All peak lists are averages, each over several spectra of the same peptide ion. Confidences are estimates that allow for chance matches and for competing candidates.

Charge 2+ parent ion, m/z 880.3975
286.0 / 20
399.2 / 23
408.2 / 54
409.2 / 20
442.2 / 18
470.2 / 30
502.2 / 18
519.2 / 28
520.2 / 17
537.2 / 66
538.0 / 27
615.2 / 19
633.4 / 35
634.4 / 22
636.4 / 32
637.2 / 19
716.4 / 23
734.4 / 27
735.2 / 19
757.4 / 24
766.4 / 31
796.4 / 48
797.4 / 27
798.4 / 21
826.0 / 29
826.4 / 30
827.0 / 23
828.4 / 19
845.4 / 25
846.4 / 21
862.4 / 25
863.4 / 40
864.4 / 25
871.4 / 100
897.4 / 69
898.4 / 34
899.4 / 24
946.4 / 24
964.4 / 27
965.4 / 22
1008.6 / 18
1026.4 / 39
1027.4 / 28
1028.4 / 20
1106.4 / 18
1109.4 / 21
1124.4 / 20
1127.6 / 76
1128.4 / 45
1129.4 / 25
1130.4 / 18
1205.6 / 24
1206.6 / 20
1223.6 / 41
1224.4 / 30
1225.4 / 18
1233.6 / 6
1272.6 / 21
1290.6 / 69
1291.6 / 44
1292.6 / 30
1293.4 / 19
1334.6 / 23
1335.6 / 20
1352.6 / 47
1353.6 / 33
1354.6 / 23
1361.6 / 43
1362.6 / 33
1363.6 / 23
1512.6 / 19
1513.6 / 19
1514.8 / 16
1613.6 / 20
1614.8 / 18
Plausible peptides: {"DIGLAYTETC[Carbamidomethyl]VEC[Carbamidomethyl]TK": 0.99}
Molecular formula: C73H118N18O28S2
Calculated mass: 1758.7804 Da
Share of listed intensity explained: 68%
Cleavages seen: 12 of 14
Stretches of unproven order: D1-I2, G3-L4
Labelled peaks:
ion	m/z
b4	399.2
y3	408.2
y3 iso1	409.2
a5	442.2
b5	470.2
y4-H2O	519.2
y4	537.2
b6	633.4
y5	636.4
b7-H2O	716.4
b7	734.4
y13(2+)	766.4
y6	796.4
y6 iso1	797.4
b8-H2O	845.4
b8	863.4
b8 iso1	864.4
prec-H2O(2+)	871.4
y7	897.4
y7 iso1	898.4
b9-H2O	946.4
b9	964.4
y8	1026.4
y8 iso1	1027.4
b10	1124.4
y9	1127.6
y9 iso1	1128.4
b11-H2O	1205.6
b11-H2O iso1	1206.6
b11	1223.6
b11 iso1	1224.4
y10	1290.6
y10 iso1	1291.6
b12-H2O	1334.6
b12-H2O iso1	1335.6
b12	1352.6
b12 iso1	1353.6
y11	1361.6
y11 iso1	1362.6
b13	1512.6
b13 iso1	1513.6
b14	1613.6

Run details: Organism of origin: Danio rerio. The data were collected using CID fragmentation. The fragment scans are low resolution (about ±0.5 m/z).